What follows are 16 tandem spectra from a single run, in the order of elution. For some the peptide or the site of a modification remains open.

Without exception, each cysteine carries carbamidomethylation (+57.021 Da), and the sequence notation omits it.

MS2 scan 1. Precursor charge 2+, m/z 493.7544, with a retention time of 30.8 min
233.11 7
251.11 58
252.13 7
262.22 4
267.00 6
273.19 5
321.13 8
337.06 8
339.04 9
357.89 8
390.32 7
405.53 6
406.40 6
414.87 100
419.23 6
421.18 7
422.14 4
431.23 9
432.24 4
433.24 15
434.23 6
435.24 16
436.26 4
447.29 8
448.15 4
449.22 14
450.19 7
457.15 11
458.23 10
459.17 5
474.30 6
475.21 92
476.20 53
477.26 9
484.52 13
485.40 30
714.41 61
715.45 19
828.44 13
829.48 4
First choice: SANPNLQSR
Est. probability: 99%
Competing matches: none
Calculated mass: 985.4941 Da; Error: +0.1 ppm; Cleavages seen: 4 of 8; Taxon: Borreliella burgdorferi
Explained peaks: {"y2": 262.22, "b3": 273.19, "y6++": 357.89, "y3": 390.32, "y7++": 414.87, "y6": 714.41, "y6 isotope": 715.45, "y7": 828.44, "y7 isotope": 829.48}

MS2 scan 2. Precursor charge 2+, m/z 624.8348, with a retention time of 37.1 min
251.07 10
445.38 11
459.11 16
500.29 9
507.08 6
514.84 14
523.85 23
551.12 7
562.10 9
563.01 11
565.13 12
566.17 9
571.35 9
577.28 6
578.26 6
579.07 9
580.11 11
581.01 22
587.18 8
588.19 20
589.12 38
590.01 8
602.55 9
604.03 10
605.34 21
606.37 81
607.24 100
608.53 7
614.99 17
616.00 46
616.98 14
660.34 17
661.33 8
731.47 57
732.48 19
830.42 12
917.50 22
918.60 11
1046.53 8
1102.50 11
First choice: AMESVASQGKLK
Est. probability: 99%
Competing matches: none
Calculated mass: 1247.6544 Da; Error: +0.5 ppm; Cleavages seen: 7 of 11; Taxon: Borreliella burgdorferi
Explained peaks: {"y4": 445.38, "b5-H2O": 500.29, "y10-H2O++": 514.84, "y10++": 523.85, "b6 or y11++": 589.12, "precursor-H2O++": 616.00, "y6": 660.34, "y6 isotope": 661.33, "y7": 731.47, "y7 isotope": 732.48, "y8": 830.42, "y9": 917.50, "y9 isotope": 918.60, "y10": 1046.53, "b11": 1102.50}

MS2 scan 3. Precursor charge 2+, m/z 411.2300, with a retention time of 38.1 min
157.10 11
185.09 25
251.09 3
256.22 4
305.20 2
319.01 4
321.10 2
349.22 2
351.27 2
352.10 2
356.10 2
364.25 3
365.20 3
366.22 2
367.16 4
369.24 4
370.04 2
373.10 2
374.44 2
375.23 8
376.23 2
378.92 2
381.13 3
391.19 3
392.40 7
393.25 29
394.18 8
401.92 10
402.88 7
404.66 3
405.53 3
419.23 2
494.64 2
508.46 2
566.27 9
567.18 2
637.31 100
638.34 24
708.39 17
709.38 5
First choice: IAAFNSAK
Est. probability: 99%
Competing matches: none
Calculated mass: 820.4443 Da; Error: +1.4 ppm; Cleavages seen: 5 of 7; Taxon: Borreliella burgdorferi
Explained peaks: {"a2": 157.10, "b2": 185.09, "b3": 256.22, "y3": 305.20, "a4": 375.23, "precursor-H2O++": 401.92, "y4": 419.23, "y5": 566.27, "y5 isotope": 567.18, "y6": 637.31, "y6 isotope": 638.34, "y7": 708.39, "y7 isotope": 709.38}

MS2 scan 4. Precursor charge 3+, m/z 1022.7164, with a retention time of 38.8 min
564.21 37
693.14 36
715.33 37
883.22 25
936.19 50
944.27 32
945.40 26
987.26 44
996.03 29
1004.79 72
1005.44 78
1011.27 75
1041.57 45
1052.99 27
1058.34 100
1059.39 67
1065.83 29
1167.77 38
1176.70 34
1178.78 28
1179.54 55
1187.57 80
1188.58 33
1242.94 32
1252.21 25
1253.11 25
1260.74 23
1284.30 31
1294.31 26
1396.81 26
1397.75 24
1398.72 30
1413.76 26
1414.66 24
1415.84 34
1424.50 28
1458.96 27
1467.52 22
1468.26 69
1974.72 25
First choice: ASIEENADNNPEEEDDDDQNEESEQSN
Est. probability: 90%
Competing matches: none
Calculated mass: 3065.1250 Da; Error: +0.8 ppm; Cleavages seen: 11 of 26; Taxon: Borreliella burgdorferi
Explained peaks: {"y5": 564.21, "y6": 693.14, "b7": 715.33, "y8": 936.19, "b9 or b17++": 944.27, "y17-H2O++": 996.03, "y18-H2O++": 1052.99, "b10": 1058.34, "b10 isotope": 1059.39, "b19++": 1065.83, "b21-H2O++ or b21-NH3++": 1178.78, "y10": 1179.54, "b21++": 1187.57, "b22-H2O++": 1242.94, "b22++": 1252.21, "b12": 1284.30, "y11": 1294.31, "b13": 1413.76, "b13 isotope": 1414.66, "b25++": 1424.50, "b26-H2O++ or b26-NH3++": 1458.96, "b26++": 1467.52}

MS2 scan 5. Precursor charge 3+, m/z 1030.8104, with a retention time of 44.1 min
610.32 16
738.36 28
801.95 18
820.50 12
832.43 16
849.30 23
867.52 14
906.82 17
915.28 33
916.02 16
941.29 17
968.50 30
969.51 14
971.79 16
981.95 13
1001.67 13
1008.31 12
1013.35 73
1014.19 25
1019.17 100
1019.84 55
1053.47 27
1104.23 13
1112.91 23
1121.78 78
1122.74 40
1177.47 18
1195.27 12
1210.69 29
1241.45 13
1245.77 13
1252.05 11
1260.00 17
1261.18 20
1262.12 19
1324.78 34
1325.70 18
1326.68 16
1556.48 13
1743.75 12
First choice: QKSVENYPTTISSTTENNQTEQSSTSTK
Est. probability: 90%
Competing matches: none
Calculated mass: 3089.4273 Da; Error: -5.8 ppm; Cleavages seen: 9 of 27
Explained peaks: {"y6": 610.32, "y7": 738.36, "b7-NH3": 832.43, "b7": 849.30, "y8": 867.52, "y17++": 915.28, "b17++": 941.29, "y9": 968.50, "y9 isotope": 969.51, "y18++": 971.79, "b19-NH3++ or b19-H2O++": 1053.47, "y21++": 1121.78, "b21++": 1177.47, "y11": 1210.69, "b22++": 1241.45, "y23++": 1260.00, "y24++ or y12": 1324.78}

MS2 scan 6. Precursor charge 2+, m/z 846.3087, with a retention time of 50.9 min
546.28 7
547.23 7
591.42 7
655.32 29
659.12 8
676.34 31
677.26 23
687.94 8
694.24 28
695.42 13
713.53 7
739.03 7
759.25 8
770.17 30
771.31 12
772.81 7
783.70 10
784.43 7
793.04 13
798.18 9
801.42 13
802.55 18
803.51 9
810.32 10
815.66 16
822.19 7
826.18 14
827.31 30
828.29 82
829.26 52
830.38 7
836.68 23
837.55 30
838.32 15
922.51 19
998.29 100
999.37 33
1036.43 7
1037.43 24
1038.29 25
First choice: NTSGGGGYPMDPGM[Oxidation]GM[Oxidation]M
Est. probability: 35%
Competing matches: NTSGGGGYPMDPGM[Oxidation]GMM[Oxidation] (prob. 15%); NTSGGGGYPMDPGMGM[Oxidation]M[Oxidation] (prob. 10%); none of these (prob. 40%)
The fragments leave the site open.
Explained peaks under the best match: {"y6": 655.32, "b8-H2O": 676.34, "b8": 694.24, "b8 isotope": 695.42, "y7": 770.17, "y7 isotope": 771.31, "precursor-H2O++": 837.55, "b10": 922.51, "y9": 998.29, "y9 isotope": 999.37, "b11": 1037.43}

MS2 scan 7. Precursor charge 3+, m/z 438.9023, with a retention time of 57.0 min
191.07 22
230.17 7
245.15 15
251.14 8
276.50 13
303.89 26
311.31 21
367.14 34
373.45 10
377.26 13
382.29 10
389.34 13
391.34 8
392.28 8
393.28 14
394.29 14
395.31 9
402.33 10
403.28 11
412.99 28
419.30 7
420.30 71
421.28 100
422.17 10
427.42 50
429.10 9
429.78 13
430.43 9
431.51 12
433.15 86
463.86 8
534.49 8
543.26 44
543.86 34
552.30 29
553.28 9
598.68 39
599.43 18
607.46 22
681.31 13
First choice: TQKLYEYIEK
Est. probability: 99%
Competing matches: none
Calculated mass: 1313.6867 Da; Error: -1.3 ppm; Cleavages seen: 5 of 9; Taxon: Borreliella burgdorferi
Explained peaks: {"b2": 230.17, "b6-H2O++": 373.45, "b6++": 382.29, "y3": 389.34, "precursor-H2O+++": 433.15, "b7++": 463.86, "y8++": 543.26, "y4": 552.30, "y4 isotope": 553.28, "y9++": 607.46, "y5": 681.31}

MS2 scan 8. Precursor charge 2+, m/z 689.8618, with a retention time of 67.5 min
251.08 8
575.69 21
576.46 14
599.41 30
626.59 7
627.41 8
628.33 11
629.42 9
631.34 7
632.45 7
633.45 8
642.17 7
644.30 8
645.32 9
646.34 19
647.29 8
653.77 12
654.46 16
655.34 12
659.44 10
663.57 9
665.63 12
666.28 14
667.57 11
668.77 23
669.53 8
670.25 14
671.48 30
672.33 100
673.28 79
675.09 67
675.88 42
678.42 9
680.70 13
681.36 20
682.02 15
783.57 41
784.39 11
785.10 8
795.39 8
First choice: IDLEIVRDKDY
Est. probability: 90%
Competing matches: none
Calculated mass: 1377.7140 Da; Error: -3.6 ppm; Cleavages seen: 2 of 10; Taxon: Borreliella burgdorferi
Explained peaks: {"y10++": 633.45, "y6": 795.39}

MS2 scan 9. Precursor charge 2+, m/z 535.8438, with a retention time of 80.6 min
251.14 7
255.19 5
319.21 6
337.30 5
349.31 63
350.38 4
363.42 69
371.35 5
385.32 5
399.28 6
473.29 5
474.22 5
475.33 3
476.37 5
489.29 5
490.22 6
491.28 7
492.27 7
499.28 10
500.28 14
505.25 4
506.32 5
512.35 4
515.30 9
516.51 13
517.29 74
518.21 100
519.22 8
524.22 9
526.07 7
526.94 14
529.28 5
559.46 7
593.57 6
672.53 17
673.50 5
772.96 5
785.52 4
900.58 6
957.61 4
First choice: IGDIITIVVK
Est. probability: 90%
Competing matches: none
Calculated mass: 1069.6747 Da; Error: -1.5 ppm; Cleavages seen: 5 of 9; Taxon: Borreliella burgdorferi
Explained peaks: {"a4": 371.35, "b4": 399.28, "b5": 512.35, "precursor-H2O++": 526.94, "y5": 559.46, "y6": 672.53, "y6 isotope": 673.50, "y7": 785.52, "y8": 900.58, "y9": 957.61}

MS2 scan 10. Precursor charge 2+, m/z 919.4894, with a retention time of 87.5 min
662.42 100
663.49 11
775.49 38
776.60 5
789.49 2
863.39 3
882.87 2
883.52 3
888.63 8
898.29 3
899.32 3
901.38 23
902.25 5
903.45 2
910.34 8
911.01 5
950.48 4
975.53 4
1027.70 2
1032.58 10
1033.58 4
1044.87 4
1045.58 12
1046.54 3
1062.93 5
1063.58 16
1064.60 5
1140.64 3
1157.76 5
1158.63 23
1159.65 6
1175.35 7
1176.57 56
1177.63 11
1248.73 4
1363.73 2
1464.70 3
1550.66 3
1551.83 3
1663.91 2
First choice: IFITDSEGSLLPNYLR
Est. probability: 99%
Competing matches: none
Calculated mass: 1836.9622 Da; Error: +1.1 ppm; Cleavages seen: 9 of 15; Taxon: Borreliella burgdorferi
Explained peaks: {"y5": 662.42, "y5 isotope": 663.49, "y6": 775.49, "y6 isotope": 776.60, "b8": 863.39, "y7": 888.63, "b9": 950.48, "y8": 975.53, "y9": 1032.58, "y9 isotope": 1033.58, "b10-H2O": 1045.58, "b10-H2O isotope": 1046.54, "b10": 1063.58, "b10 isotope": 1064.60, "b11-H2O": 1158.63, "b11": 1176.57, "b11 isotope": 1177.63, "y11": 1248.73, "y12": 1363.73, "y13": 1464.70, "b15": 1663.91}

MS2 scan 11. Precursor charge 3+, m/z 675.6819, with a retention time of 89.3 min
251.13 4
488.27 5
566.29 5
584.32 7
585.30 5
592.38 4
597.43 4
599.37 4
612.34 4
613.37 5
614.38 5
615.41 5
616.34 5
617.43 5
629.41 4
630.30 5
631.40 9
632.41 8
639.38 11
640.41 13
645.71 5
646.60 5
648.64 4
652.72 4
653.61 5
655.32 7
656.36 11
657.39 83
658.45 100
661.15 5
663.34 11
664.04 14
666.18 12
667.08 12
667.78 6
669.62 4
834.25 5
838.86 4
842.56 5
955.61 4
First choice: LGIDVVIESTGVFSSATSDK
Est. probability: 60%
Competing matches: none of these (prob. 40%)
Explained peaks: {"b12++": 592.38, "b6": 597.43, "y13++": 658.45, "b13++": 666.18, "y8": 842.56}

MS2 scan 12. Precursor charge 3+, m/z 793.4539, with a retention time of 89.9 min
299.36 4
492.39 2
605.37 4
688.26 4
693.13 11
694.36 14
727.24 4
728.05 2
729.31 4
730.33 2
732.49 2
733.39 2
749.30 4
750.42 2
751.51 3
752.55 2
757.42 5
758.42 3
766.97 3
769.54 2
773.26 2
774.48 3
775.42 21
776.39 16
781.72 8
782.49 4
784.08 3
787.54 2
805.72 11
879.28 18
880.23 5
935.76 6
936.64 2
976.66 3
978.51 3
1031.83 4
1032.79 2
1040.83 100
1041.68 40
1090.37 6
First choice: QAVPLLFPKPPIVGTGMESVVAK
Est. probability: 90%
Competing matches: none
Calculated mass: 2377.3443 Da; Error: -1.9 ppm; Cleavages seen: 7 of 22; Taxon: Borreliella burgdorferi
Explained peaks: {"b6-NH3": 605.37, "y14++": 693.13, "y20+++": 694.36, "b7-H2O": 751.51, "b7": 769.54, "y16++": 805.72, "y17++": 879.28, "y18++": 935.76, "b9-H2O": 976.66, "y10": 978.51, "y20++": 1040.83, "y21++": 1090.37}

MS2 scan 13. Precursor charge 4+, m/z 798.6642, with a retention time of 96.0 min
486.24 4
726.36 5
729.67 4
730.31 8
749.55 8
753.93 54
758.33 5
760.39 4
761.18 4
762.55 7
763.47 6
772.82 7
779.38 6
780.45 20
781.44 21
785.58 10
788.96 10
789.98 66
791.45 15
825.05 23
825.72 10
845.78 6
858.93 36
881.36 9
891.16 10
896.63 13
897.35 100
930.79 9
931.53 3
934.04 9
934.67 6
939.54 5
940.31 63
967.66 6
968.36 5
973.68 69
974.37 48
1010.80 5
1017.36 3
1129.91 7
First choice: SGETEDTTIADLVVALGTGQIKTGSLSRTDR
Est. probability: 99%
Competing matches: none
Calculated mass: 3190.6317 Da; Error: -1.3 ppm; Cleavages seen: 11 of 30; Taxon: Borreliella burgdorferi
Explained peaks: {"b5-H2O": 486.24, "y14++": 760.39, "y15++": 788.96, "y23+++": 791.45, "y24+++": 825.05, "y16++": 845.78, "y25+++": 858.93, "y17++": 881.36, "y18++": 930.79, "y27+++": 940.31, "y28+++": 973.68, "y22++": 1129.91}

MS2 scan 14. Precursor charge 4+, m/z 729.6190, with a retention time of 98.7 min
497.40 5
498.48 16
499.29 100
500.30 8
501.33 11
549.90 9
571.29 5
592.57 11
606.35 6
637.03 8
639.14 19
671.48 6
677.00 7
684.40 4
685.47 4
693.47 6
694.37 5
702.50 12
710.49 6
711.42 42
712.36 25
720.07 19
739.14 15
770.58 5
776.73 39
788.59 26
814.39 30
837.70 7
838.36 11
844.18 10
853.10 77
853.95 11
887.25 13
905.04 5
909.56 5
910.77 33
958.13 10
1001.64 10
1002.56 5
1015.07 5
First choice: SVAFAIIGKNPIEDGMNFIVSHTDSPR
Est. probability: 90%
Competing matches: none
Calculated mass: 2914.4647 Da; Error: -6.1 ppm; Cleavages seen: 10 of 26; Taxon: Borreliella burgdorferi
Explained peaks: {"b10++": 501.33, "b11++": 549.90, "b6-H2O": 571.29, "b12++": 606.35, "y11++": 637.03, "y17+++": 639.14, "b7-H2O": 684.40, "b7": 702.50, "y21+++": 776.73, "y14++": 788.59, "y22+++": 814.39, "y15++": 853.10, "y16++": 909.56, "y25+++": 910.77, "y17++": 958.13, "b10": 1001.64, "b10 isotope": 1002.56, "y18++": 1015.07}

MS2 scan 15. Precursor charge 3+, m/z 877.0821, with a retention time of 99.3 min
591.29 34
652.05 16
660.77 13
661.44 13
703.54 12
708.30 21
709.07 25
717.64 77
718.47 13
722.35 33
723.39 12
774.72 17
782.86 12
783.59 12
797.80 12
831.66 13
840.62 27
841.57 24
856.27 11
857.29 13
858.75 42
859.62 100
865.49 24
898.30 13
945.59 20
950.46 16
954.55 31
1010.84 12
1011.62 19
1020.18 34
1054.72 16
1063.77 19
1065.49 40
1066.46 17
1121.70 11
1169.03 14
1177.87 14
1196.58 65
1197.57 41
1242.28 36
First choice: KLIDTAGDYGTANIMDDIMSDLEK
Est. probability: 90%
Competing matches: none
Calculated mass: 2628.2299 Da; Error: -2.1 ppm; Cleavages seen: 9 of 23; Taxon: Borreliella burgdorferi
Explained peaks: {"y5": 591.29, "b13-H2O++": 652.05, "b13++": 660.77, "b14++": 717.64, "y6": 722.35, "y6 isotope": 723.39, "b15++": 782.86, "b16++": 840.62, "b18-H2O++": 945.59, "y8": 950.46, "b18++": 954.55, "b19++": 1020.18, "b20-H2O++": 1054.72, "b20++": 1063.77, "y9": 1065.49, "y9 isotope": 1066.46, "b22++": 1177.87, "y10": 1196.58, "y10 isotope": 1197.57, "b23++": 1242.28}

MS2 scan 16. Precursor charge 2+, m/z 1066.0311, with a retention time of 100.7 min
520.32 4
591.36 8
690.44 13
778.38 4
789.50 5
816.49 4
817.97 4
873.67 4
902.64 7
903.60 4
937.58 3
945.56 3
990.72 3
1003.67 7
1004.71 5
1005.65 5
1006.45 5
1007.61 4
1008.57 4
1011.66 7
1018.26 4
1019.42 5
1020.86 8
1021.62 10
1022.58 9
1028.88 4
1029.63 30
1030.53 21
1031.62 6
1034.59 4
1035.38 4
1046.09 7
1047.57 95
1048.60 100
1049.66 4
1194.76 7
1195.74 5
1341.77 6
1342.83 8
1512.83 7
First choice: IQDFDGNFYELVVATIMR
Est. probability: 90%
Competing matches: none
Calculated mass: 2130.0456 Da; Error: +1.0 ppm; Cleavages seen: 8 of 17; Taxon: Borreliella burgdorferi
Explained peaks: {"y4": 520.32, "y6": 690.44, "y7": 789.50, "y8": 902.64, "y8 isotope": 903.60, "b8": 937.58, "y16++": 945.56, "y10": 1194.76, "y10 isotope": 1195.74, "y11": 1341.77, "b11": 1342.83, "y13": 1512.83}

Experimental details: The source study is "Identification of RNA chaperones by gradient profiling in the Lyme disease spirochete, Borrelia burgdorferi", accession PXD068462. The sample under study is from Borreliella burgdorferi. Cell lysate separated on 10-40% glycerol gradient into 20 fractions; filter-aided SDS/urea digestion with trypsin, C18 desalting; nanoAcquity BEH C18 nanoLC, LTQ Orbitrap Velos, top-10 data-dependent CID, label-free. Sample conditions: run type: fraction series; strain: B31-5A4; material: cell lysate; medium: BSK-II medium; extract: glycerol gradient 10-40% fraction; fraction: fraction 5. The digest was prepared with trypsin. Data were collected with CID fragmentation on LTQ Orbitrap Velos. Fragment m/z values are accurate only to about 0.5.